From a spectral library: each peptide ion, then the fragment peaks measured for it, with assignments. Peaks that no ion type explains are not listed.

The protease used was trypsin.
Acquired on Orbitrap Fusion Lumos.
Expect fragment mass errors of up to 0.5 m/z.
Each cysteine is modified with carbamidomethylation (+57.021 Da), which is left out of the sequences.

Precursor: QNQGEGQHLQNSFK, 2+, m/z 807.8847
(873.47,0.46) "y7"
(799.13,1.00) "p-H2O++"
(736.39,0.50) "y6"
(605.28,0.13) "y5-H2O"
(594.27,0.14) "y10++"
(495.19,0.40) "y4"
(411.15,0.19) "b4-NH3"
(381.31,0.38) "y3"
(354.21,0.51) "b3-NH3"
(353.09,0.23) "b3-H2O"
(294.24,0.44) "y2"
(243.19,0.45) "b2"
(225.18,0.37) "b2-H2O"
(147.17,0.33) "y1"
(129.06,0.32) "y1-H2O"
(120.15,0.26) "imm F"
Confidence: 99%

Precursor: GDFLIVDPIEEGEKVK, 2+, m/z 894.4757
(818.38,0.07) "y7"
(689.33,0.12) "y6"
(560.30,0.10) "y5"
(546.27,0.16) "b5"
(515.22,0.17) "y9++"
(434.14,0.10) "b4 13C"
(433.16,0.54) "b4"
(405.23,0.25) "a4"
(374.24,0.16) "y3"
(320.12,1.00) "b3"
(246.19,0.07) "y2"
(129.07,0.14) "y1-H2O"
(120.10,0.94) "imm F"
Confidence: 99%

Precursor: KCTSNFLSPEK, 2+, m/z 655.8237
(1022.41,0.07) "y9"
(921.45,0.11) "y8"
(920.40,0.07) "b8-H2O"
(851.35,0.12) "b7"
(738.33,0.15) "b6"
(720.31,0.16) "y6 or b6-H2O"
(647.09,0.17) "p-H2O++"
(573.28,0.16) "y5 or b5-H2O"
(460.24,0.53) "y4"
(442.21,0.07) "y4-H2O"
(373.23,1.00) "y3"
(355.12,0.15) "y3-H2O"
(289.19,0.18) "b2"
(276.22,0.13) "y2"
(271.98,0.14) "b2-NH3"
(271.06,0.07) "b2-H2O"
(258.12,0.08) "y2-H2O"
(147.11,0.24) "y1"
(129.17,0.86) "y1-H2O"
Confidence: 99%